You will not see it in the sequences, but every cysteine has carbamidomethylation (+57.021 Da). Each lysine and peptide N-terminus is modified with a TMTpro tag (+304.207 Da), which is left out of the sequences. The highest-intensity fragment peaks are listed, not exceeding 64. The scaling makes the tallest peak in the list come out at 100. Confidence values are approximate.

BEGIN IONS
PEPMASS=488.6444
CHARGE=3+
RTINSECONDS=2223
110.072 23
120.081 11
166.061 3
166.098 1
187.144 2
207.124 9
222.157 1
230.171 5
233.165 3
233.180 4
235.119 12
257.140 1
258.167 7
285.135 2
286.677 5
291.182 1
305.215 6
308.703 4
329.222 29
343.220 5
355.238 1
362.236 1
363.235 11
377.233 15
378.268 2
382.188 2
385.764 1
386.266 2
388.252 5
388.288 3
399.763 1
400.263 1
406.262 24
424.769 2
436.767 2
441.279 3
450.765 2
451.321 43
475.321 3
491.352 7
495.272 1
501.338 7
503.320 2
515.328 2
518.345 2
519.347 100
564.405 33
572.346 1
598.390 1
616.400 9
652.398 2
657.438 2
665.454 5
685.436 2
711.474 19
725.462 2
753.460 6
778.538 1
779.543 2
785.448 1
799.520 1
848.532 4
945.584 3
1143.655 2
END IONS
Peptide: TLPHFIK - high
PTMs: only the fixed ones | Formula: C58[13C]14H116N12[15N]4O15 | Theoretical neutral mass: 1462.9157 Da | Precursor mass error: -3.0 ppm | Explained intensity: 73% | Source protein: DNA-directed RNA polymerase II subunit RPB1 (POLR2A, P24928) | Position in protein: 806-812 | Taxon: Homo sapiens
Matched peaks:
mz,ion
451.32,y1
564.41,y2
711.47,y3
848.53,y4
424.77,y4(2+)
945.58,y5
406.26,b1
519.35,b2
616.40,b3
753.46,b4
377.23,b4(2+)
450.77,b5(2+)
501.34,b2-18
598.39,b3-18
378.27,a1
491.35,a2
725.46,a4
207.12,PH-28 internal
235.12,PH internal
257.14,HF-28 internal
285.14,HF internal
382.19,PHF internal
495.27,LPHF internal
110.07,immonium H
120.08,immonium F
305.22,cleaved tag

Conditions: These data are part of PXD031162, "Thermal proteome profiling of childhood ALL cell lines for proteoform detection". organism=Homo sapiens. Sample details: material: cells; health: childhood B cell precursor acute lymphoblastic leukemia; extract: soluble protein after heat treatment; fraction: 56. The proteins underwent trypsin digestion. Instrument: Q Exactive HF; fragmentation: HCD.